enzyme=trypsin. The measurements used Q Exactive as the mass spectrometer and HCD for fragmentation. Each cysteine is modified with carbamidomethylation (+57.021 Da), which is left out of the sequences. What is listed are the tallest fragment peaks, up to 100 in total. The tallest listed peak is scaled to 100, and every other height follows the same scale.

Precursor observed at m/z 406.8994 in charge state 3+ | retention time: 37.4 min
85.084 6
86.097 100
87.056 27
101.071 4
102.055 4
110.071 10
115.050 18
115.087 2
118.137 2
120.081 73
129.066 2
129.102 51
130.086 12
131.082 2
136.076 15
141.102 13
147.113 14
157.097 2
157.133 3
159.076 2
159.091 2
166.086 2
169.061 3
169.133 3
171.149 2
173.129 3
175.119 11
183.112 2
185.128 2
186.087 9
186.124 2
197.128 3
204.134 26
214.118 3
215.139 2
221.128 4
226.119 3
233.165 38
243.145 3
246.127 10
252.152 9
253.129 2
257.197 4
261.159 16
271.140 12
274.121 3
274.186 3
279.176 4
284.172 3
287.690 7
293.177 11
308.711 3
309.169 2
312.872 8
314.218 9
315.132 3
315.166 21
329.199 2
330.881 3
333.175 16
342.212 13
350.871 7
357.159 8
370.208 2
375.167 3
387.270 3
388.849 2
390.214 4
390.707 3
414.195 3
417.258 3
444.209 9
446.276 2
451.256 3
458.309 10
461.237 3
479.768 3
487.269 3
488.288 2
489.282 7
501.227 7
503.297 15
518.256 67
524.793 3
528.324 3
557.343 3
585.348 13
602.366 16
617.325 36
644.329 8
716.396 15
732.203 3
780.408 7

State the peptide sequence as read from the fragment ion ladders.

Taking the precursor at m/z 406.8994 with its charge of 3+, we get a neutral mass of 1217.676 Da.

y fragments, read from the C-terminus, starting with one water and one proton (19.018):
y1 147.113: +128.095 = K
y2 204.134: +57.021 = G
y3 333.175: +129.041 = E
y4 461.237: +128.062 = Q
y5 518.256: +57.019 = G
y6 617.325: +99.069 = V
y7 716.396: +99.071 = V
Remainder from the last y ion to MH+: 502.29 = an unassigned stretch

The b-ion series, read from the N-terminus, with a start of 1.007 (one proton):
b2 261.159: +260.152 = a gap, perhaps F + L/I
b(n) 503.297: +242.138 = a gap, perhaps E + L/I, or K + N
b(n) 602.366: +99.069 = V

Result: [260.152 Da][242.138 Da]VVGQEGK, incomplete where a mass is shown.

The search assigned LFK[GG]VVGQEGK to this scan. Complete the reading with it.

Gap 260.152 -> LF (260.152)
Gap 242.138 -> K[GG] (242.138)
The peptide's calculated mass is 1217.677 Da.

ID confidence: near certain, 99%
Peak identities: Imm-L/I (86.097), Imm-F (120.081), y5 (518.256), y1-H2O (129.102), a2 (233.165), y6 (617.325), y2 (204.134), y3-H2O (315.166), y3 (333.175), b4 (602.366), b2 (261.159), y7 (716.396), b3 (503.297), y1 (147.113), b4-NH3 (585.348), b5-H2O^2+ (342.212), y1-NH3 (130.086), b4-NH3^2+ (293.177), int(GQ) (186.087), b3^2+ (252.152), y4-NH3 (444.209), y5-NH3 (501.227), int(FK[GG]V) (489.282), Imm-E (102.055), Imm-Q (101.071), int(FK[GG]) (390.214), int(GQE) (315.132), y8^2+ (479.768), y4 (461.237), b2-H2O (243.145), int(VG) (157.097), y6^2+ (309.169), y2-H2O (186.124)